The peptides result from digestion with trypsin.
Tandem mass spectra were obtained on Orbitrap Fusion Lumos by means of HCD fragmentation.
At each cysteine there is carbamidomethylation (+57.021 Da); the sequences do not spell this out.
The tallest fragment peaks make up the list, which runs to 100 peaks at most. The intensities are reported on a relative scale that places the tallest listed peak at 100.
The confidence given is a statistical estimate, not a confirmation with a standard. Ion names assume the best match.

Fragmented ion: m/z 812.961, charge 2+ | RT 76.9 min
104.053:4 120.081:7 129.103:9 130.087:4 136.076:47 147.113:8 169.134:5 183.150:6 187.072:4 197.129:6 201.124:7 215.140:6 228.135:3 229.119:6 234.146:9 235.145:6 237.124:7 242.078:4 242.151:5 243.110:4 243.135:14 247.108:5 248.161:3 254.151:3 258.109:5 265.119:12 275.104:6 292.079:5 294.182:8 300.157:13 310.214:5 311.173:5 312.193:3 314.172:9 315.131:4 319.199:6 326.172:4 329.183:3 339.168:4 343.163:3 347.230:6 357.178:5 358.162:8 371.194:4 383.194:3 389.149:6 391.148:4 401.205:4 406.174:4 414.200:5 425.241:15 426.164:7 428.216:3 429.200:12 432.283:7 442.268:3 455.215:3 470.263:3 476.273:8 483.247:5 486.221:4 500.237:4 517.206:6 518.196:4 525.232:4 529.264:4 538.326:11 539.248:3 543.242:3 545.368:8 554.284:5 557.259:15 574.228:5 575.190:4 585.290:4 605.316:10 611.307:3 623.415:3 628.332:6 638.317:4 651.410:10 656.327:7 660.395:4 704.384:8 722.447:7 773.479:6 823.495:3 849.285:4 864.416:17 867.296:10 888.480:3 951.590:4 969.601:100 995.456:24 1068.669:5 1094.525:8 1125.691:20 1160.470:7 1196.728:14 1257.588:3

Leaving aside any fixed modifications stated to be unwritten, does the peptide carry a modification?
None to report.

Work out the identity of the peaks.
y1	147.11
y2	248.16
y3	319.20
y4	432.28
y5	545.37
y6	660.40
y7	773.48
y9	969.60
y10	1068.67
y11	1125.69
y12	1196.73
b2	187.07
b3	300.16
b4	429.20
b5	500.24
b6	557.26
b7	656.33
y1-18	129.10
y1-17	130.09
y9-18	951.59
b6-18	539.25
b7-18	638.32
a4	401.21
a6	529.26
a7	628.33
internal AGV	228.14
internal GVP	254.15
internal EAG	258.11
internal PVL	310.21
internal LEA	314.17
internal EAGV	357.18
internal DLE	358.16
internal LEAG	371.19
internal PVLD	425.24
internal PVLDL	538.33
internal PVLDLL	651.41

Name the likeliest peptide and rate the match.
ADLEAGVPVLDLLATK
Reliability: very strong
Likely interfering peptide: EYGGQGCDPLTYVMCVEELSK, charge 3, m/z 812.36; its peaks: y2 234.15, y3 347.23, y4 476.27, y5 605.32, y6 704.38, y7 864.42, b8 867.30, y8 995.46, y9 1094.53, y10 1257.59